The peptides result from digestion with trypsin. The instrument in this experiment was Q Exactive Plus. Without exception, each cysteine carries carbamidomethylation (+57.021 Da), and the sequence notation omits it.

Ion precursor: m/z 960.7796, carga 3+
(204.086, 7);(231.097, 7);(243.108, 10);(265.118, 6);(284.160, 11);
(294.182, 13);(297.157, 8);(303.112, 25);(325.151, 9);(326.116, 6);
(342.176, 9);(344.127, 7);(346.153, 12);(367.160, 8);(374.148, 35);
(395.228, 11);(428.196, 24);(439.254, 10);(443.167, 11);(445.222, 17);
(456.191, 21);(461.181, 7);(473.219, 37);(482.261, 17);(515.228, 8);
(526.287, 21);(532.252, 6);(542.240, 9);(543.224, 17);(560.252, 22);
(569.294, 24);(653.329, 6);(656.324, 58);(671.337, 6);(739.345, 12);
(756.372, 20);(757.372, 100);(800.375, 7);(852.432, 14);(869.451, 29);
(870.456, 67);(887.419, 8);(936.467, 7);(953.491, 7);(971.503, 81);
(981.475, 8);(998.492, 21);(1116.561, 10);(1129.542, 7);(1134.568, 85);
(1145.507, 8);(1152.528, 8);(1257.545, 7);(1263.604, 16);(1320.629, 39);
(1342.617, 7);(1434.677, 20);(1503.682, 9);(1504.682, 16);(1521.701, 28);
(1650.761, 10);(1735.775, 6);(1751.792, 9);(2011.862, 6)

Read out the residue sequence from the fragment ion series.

Neutral precursor mass: 2879.317 Da, from m/z 960.7796 at charge 3+.

Take water plus a proton (19.018) as the start and read the y series from the C-terminus:
y2 294.182: +275.164 = possibly F + K
y3 395.228: +101.046 = T
y4 482.261: +87.033 = S
y5 569.294: +87.033 = S
y6 656.324: +87.030 = S
y7 757.372: +101.048 = T
y8 870.456: +113.084 = L/I
y9 971.503: +101.047 = T
y10 1134.568: +163.065 = Y
y11 1263.604: +129.036 = E
y12 1320.629: +57.025 = G
y13 1434.677: +114.048 = N
y14 1521.701: +87.024 = S
y15 1650.761: +129.060 = E
y16 1751.792: +101.031 = T
y18 2011.862: +260.070 = possibly E + M
Going from the last y ion to the whole peptide (MH+): 868.46 = a stretch of undetermined residues

b series, read from the N-terminus, starting from a proton (1.007):
b ion 303.112: +302.105 = a stretch of undetermined residues
b ion 374.148: +71.036 = A
b ion 473.219: +99.071 = V
b ion 560.252: +87.033 = S
b ion 756.372: +196.120 = possibly P + V
b ion 869.451: +113.079 = L/I
b ion 998.492: +129.041 = E
b ion 1129.542: +131.050 = M

Putting the steps together: [gap 302.105]AVS[gap 196.120]LEMTESNGEYTLTSSST[gap 275.164]. This is not a full sequence. L stands for leucine or isoleucine, which have the same mass.

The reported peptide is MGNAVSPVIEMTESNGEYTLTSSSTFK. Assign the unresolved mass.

MGN accounts for the 302.105 gap (calc. 302.105).
PV accounts for the 196.120 gap (calc. 196.121).
FK accounts for the 275.164 gap (calc. 275.163).
The peptide's calculated mass is 2879.320 Da.

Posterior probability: 99%
Fragment ions: 231.097 internal TE, 243.108 internal GNA, 265.118 internal YT, 284.160 internal VSP, 294.182 y2, 303.112 b3, 342.176 internal GNAV, 346.153 a4, 374.148 b4, 395.228 y3, 439.254 internal PVIE, 445.222 a5, 456.191 b5-NH3, 473.219 b5, 482.261 y4, 532.252 a6, 542.240 b6-H2O, 543.224 b6-NH3, 560.252 b6, 569.294 y5, 656.324 y6, 739.345 b8-NH3, 756.372 b8, 757.372 y7, 852.432 b9-NH3, 869.451 b9, 870.456 y8, 953.491 y9-H2O, 971.503 y9, 981.475 b10-NH3, 998.492 b10, 1116.561 y10-H2O, 1129.542 b11, 1134.568 y10, 1152.528 y21-NH3++, 1263.604 y11, 1320.629 y12, 1342.617 b13-NH3, 1434.677 y13, 1503.682 y14-H2O, 1504.682 y14-NH3, 1521.701 y14, 1650.761 y15, 1751.792 y16, 2011.862 y18